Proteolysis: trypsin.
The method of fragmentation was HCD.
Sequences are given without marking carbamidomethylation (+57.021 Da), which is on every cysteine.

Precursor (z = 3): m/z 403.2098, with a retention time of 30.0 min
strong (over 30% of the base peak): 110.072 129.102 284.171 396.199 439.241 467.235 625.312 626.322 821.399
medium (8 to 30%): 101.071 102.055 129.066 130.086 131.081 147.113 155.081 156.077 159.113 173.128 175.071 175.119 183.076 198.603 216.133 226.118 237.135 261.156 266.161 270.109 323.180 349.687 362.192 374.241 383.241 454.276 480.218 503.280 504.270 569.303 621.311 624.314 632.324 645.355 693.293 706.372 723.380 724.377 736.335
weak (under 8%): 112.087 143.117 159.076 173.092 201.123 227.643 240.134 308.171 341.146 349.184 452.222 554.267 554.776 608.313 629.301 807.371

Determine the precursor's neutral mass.
1206.608 Da, calculated as (m/z − 1.00728) × 3.

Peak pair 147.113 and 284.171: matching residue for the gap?
A difference of 137.058 is observed; it matches histidine (H), residue mass 137.059.

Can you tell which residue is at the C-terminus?
The residue is lysine (K).

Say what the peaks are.
  147.113 y1 +K
  284.171 y2 +H
  383.241 y3 +V
  454.276 y4 +A
  227.643 y4++
  569.303 y5 +D
  626.322 y6 +G
  723.380 y7 +P
  362.192 y7++
  504.270 y10++ +GRA
  129.102 y1-H2O
  130.086 y1-NH3
  266.161 y2-H2O
  608.313 y6-H2O
  183.076 b2-H2O
  396.199 b4-H2O
  198.603 b4-H2O++
  467.235 b5-H2O
  621.311 b7-H2O
  736.335 b8-H2O
  807.371 b9-H2O
  102.055 a1
  173.092 a2
  101.071 int AG-CO
  129.066 int AG
  155.081 int PG
  226.118 int APG
  237.135 int VH
  270.109 int PGD
  308.171 int AVH
  341.146 int APGD
  110.072 H immonium
  112.087 R-NH3 immonium

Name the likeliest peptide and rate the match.
EAGRAPGDAVHK
Match probability: 99%

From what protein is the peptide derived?
Mothers against decapentaplegic homolog 4 (SMAD4, Q13485), residues 417 to 428.

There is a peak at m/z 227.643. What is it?
m/z 227.643 corresponds to y4++, i.e. the last 4 residues (AVHK), charge 2+.